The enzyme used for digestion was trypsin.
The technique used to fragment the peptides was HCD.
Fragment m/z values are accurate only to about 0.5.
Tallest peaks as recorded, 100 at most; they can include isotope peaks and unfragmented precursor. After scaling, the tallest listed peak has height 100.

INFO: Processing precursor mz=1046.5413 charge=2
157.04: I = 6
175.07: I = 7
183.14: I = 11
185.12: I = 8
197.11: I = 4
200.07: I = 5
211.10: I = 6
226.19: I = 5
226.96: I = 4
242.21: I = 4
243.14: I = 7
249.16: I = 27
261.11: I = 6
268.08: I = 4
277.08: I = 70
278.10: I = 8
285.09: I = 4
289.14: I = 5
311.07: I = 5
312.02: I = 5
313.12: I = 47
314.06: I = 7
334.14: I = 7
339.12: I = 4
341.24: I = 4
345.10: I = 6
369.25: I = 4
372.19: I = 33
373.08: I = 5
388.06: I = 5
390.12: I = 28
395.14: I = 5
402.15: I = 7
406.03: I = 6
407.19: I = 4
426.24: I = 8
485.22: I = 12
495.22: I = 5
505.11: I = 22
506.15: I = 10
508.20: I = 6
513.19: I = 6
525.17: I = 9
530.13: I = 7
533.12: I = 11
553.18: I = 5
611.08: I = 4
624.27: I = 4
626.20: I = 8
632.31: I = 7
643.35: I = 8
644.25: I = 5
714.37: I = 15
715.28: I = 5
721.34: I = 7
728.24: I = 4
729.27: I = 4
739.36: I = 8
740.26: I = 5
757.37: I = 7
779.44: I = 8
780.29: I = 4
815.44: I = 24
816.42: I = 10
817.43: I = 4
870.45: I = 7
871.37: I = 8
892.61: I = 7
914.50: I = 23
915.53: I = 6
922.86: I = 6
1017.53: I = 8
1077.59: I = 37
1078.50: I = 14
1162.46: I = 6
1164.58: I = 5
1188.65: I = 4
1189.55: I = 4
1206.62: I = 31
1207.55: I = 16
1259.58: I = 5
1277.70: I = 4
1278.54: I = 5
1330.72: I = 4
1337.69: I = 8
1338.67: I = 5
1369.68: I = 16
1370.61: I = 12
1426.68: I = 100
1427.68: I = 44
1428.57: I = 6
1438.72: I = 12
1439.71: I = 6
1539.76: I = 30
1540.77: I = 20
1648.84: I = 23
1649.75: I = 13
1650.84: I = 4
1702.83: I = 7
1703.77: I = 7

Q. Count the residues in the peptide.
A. Its length is 17 residues.

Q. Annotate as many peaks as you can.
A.
y1-H2O 157.04
y1 175.07
a2 249.16
b2 277.08
b3-H2O 372.19
b3-H2O+i 373.08
b3 390.12
y3 402.15
y4-NH3 513.19
a4 525.17
b4 553.18
y5 643.35
y6 714.37
y6+i 715.28
y7 815.44
y7+i 816.42
y8 914.50
y8+i 915.53
y9 1077.59
y9+i 1078.50
y10-H2O 1188.65
y10-NH3 1189.55
y10 1206.62
y10+i 1207.55
b10-H2O 1259.58
b10 1277.70
y11 1369.68
y11+i 1370.61
y12 1426.68
y12+i 1427.68
y13 1539.76
y13+i 1540.77
y14 1702.83
y14+i 1703.77

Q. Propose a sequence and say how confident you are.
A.
* FELYLGYEYVTALQNLR, probability 99%

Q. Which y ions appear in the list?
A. y1, y3, y5, y6, y7, y8, y9, y10, y11, y12, y13 and y14.

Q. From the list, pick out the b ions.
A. b2, b3, b4 and b10.

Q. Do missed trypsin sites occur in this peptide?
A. The peptide contains none.

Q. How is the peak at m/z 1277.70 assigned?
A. You are looking at b10 at m/z 1277.70, which corresponds to the first 10 residues (FELYLGYEYV), charge 1+.